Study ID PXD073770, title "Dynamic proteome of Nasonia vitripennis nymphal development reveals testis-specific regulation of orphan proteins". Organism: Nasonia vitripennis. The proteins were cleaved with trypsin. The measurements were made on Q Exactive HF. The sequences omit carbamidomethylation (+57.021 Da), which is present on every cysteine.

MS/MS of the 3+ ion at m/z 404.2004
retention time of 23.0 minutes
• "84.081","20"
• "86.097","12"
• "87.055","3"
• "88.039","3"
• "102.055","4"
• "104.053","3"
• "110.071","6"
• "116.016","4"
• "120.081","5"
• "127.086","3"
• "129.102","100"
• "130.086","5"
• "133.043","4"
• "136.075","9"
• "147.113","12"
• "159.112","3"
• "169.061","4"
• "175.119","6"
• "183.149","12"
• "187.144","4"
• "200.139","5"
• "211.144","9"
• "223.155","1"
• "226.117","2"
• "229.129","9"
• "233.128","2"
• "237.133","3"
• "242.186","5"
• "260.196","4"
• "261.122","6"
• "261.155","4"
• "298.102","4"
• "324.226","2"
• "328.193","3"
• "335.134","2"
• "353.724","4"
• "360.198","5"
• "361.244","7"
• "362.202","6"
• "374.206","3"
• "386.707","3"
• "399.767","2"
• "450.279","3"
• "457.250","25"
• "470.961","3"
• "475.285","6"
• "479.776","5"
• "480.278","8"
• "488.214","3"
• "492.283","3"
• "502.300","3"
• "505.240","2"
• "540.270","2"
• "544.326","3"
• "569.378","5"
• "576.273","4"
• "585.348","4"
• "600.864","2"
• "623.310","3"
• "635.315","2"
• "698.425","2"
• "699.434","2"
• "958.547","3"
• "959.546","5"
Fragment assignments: 129.10 -> y1-18, 84.08 -> K-17 immonium, 86.10 -> L/I immonium, 147.11 -> y1, 475.29 -> y4, 362.20 -> y3, 120.08 -> F immonium, 130.09 -> y1-17, 133.04 -> C(cam) immonium, 576.27 -> b5, 261.16 -> y2, 488.21 -> b4-17, 87.06 -> N immonium, 88.04 -> D immonium, 505.24 -> b4, 226.12 -> b2-18, 635.32 -> y5
Peptide matches:
1. KDFNACLTNK: near certain, 99%
Modifications: only the fixed ones
Formula: C51H83N15O17S
Mass error: -1.5 ppm
Explained intensity: 47%
Cleavages seen: 6 of 9
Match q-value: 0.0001
Source protein: Cytoplasmic aconitate hydratase (A0A7M7TAC9)
Residues: 390-399
Organism: Nasonia vitripennis
Measured neutral mass: 1209.579 Da